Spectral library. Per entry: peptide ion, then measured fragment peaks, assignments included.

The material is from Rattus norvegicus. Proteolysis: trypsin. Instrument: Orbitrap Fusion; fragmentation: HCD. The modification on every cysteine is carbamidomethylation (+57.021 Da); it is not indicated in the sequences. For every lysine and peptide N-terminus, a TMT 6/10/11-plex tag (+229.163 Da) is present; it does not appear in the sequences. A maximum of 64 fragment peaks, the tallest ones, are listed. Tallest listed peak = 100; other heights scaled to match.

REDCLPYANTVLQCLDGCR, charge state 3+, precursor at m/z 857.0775
120.081 (16)
133.043 (8) (Imm-C(cam))
136.076 (12) (Imm-Y)
158.093 (8) (y1-17)
159.092 (8)
173.128 (7)
175.119 (25) (y1)
183.149 (10)
212.103 (7)
216.098 (6) (int. NT)
230.171 (69) (whole tag)
233.129 (16)
242.150 (7) (int. LQ)
244.164 (9)
246.127 (8)
248.181 (32)
253.093 (7)
279.682 (12)
315.675 (86) (b3^2+)
344.251 (10)
350.186 (9)
376.278 (21)
381.694 (12)
389.149 (7) (int. DCL)
392.172 (100) (y3)
395.691 (49) (b4^2+)
402.182 (7) (int. LQC)
438.236 (53)
446.206 (9) (int. PYAN)
447.314 (14)
452.233 (35) (b5^2+)
478.763 (11)
486.760 (7)
500.760 (67) (b6^2+)
507.200 (11) (y4)
562.341 (11)
568.294 (15)
582.292 (36) (b7^2+)
603.813 (10)
613.316 (16) (b3-17)
617.810 (18) (b8^2+)
620.284 (11) (y5)
630.343 (33) (b3)
674.832 (33) (b9^2+)
699.364 (14)
716.349 (17) (b10-18^2+)
725.356 (7) (b10^2+)
739.384 (19)
773.348 (16) (b4-17)
780.315 (15) (y6)
790.375 (8) (b4)
839.402 (11)
839.905 (17)
875.463 (33) (a5)
886.435 (14) (b5-17)
891.346 (10) (y7-17)
903.458 (17) (b5)
908.375 (12) (y7)
967.494 (13)
1021.458 (33) (y8)
1120.528 (14) (y9)
1135.579 (12)
1206.618 (9) (a8)
1234.612 (10) (b8)
Reliability: very strong

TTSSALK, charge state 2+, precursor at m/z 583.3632
173.149 (9)
175.156 (4)
176.159 (7)
186.153 (7)
188.159 (9)
230.170 (100) (whole tag)
230.176 (5)
248.180 (10)
287.191 (8)
303.223 (16) (a1)
313.207 (5)
331.218 (25) (b1)
376.276 (52) (y1)
384.244 (5)
388.240 (5)
404.271 (5) (a2)
414.255 (3) (b2-18)
432.266 (13) (b2)
463.308 (3)
489.360 (23) (y2)
490.319 (13)
491.303 (5) (a3)
501.288 (3) (b3-18)
516.298 (10)
519.298 (14) (b3)
551.338 (86)
560.397 (17) (y3)
561.350 (21)
565.356 (4)
568.357 (4)
574.358 (17) (precursor-18^2+)
575.825 (3)
578.335 (9) (a4)
588.320 (6) (b4-18)
602.354 (3)
605.347 (4)
606.330 (28) (b4)
612.356 (11)
647.430 (17) (y4)
649.372 (11) (a5)
659.358 (7) (b5-18)
677.367 (37) (b5)
718.429 (4)
734.461 (21) (y5)
744.411 (4)
762.455 (6) (a6)
789.468 (7)
790.451 (23) (b6)
808.460 (9)
835.509 (28) (y6)
872.507 (5)
936.555 (24)
943.544 (12)
946.552 (9)
947.548 (11)
963.568 (4)
967.571 (3)
978.570 (3)
989.582 (7)
992.588 (4)
993.581 (6)
1007.593 (61)
1010.600 (47)
1011.598 (49)
Reliability: very strong